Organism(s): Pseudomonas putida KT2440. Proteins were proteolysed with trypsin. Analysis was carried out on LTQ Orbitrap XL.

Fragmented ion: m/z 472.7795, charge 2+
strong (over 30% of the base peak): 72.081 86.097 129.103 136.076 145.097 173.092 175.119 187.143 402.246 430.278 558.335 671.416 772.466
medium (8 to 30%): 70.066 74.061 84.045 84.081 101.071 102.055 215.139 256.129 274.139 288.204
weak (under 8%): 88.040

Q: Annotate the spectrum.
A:
- y1 +R, 175.119
- y4 +ALA, 430.278
- y5 +Q, 558.335
- y6 +L, 671.416
- y7 +T, 772.466
- b2 +TA, 173.092
- b3 +T, 274.139
- b3-H2O, 256.129
- a1, 74.061
- a2, 145.097
- internal TL-CO, 187.143
- internal TL, 215.139
- immonium Q-NH3, 84.045
- immonium L/I, 86.097
- immonium Q, 101.071

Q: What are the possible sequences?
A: TATLQALAR, probability 99%

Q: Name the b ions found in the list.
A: b2 and b3.

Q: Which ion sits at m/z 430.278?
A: m/z 430.278 is identified as y4, representing the last 4 residues (ALAR), charge 1+.